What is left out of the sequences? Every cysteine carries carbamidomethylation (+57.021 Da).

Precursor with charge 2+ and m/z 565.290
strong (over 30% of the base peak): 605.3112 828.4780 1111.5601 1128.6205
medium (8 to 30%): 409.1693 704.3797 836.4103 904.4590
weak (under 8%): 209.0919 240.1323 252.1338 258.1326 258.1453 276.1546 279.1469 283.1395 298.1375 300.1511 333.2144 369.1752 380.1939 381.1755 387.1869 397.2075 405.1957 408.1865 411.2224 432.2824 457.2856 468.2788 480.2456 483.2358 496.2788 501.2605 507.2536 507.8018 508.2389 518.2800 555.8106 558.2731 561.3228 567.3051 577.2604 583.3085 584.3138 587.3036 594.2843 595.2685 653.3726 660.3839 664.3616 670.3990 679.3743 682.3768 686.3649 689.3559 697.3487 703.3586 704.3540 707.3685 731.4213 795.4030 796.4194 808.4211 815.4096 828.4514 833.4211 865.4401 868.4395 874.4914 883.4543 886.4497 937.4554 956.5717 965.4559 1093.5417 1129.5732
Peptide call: QPAEVSIEEK [99%]
Intensity explained: 41% | Bonds covered: 8 of 9 | Source protein: Pleiotropic ABC efflux transporter of multiple drugs (PDR5, P33302) | Taxon: Saccharomyces cerevisiae | Order not fixed by the main ion series: E9-K10
Peaks accounted for: 605.31 -> y5, 704.38 -> y6, 904.46 -> y8, 836.41 -> b8-H2O, 409.17 -> b4-NH3, 518.28 -> y4, 833.42 -> y7, 594.28 -> b6-H2O, 405.20 -> y3, 707.37 -> b7-H2O, 1129.57 -> precursor, 276.15 -> y2, 387.19 -> y3-H2O, 508.24 -> b5-NH3, 501.26 -> y9²⁺, 815.41 -> y7-H2O, 507.25 -> b5-H2O, 965.46 -> b9-H2O, 408.19 -> b4-H2O, 279.15 -> b3-H2O, 258.15 -> y2-H2O, 886.45 -> y8-H2O, 587.30 -> y5-H2O, 397.21 -> internal-PAEV, 298.14 -> internal-PAE, 686.36 -> y6-H2O, 209.09 -> b2-NH3, 595.27 -> b6-NH3
Probable second peptide in the scan: DGKPAVEVSVK (2+), giving 333.21 -> y3, 432.28 -> y4, 561.32 -> y5, 697.35 -> b7, 796.42 -> b8, 828.48 -> y8, 883.45 -> b9, 956.57 -> y9

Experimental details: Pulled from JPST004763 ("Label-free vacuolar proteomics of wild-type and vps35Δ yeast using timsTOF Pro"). The sample was obtained from Saccharomyces cerevisiae. Sample details: strain: BY4741; material: isolated vacuoles; genotype: vps35 deletion; time: stationary phase. Protein digestion was performed with trypsin. MS used: timsTOF Pro.